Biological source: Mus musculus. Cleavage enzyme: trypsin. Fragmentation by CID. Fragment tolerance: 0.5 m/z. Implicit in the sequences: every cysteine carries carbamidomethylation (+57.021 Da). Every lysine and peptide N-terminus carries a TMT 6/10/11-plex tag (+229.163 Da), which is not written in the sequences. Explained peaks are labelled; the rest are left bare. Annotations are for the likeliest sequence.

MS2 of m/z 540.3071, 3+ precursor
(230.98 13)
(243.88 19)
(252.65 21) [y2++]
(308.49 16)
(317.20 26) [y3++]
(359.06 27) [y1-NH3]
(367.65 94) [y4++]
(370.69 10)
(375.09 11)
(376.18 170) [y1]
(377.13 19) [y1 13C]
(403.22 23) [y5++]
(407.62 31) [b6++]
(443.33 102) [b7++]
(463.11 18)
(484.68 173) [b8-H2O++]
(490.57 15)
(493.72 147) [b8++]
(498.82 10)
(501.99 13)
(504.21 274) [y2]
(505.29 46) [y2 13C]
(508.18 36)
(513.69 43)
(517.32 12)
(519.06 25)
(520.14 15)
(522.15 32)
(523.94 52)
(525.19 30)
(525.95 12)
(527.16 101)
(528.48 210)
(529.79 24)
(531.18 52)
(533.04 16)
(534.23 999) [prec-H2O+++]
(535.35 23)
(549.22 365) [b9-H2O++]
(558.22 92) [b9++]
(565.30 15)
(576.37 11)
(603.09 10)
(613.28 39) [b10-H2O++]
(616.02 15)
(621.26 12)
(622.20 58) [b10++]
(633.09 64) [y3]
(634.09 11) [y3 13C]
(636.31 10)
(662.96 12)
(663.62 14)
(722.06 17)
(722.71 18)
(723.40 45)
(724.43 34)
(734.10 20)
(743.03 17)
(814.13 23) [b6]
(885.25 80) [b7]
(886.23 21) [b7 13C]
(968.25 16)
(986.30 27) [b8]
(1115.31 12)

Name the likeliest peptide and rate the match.
1) LGDIDAATEQK (0.99)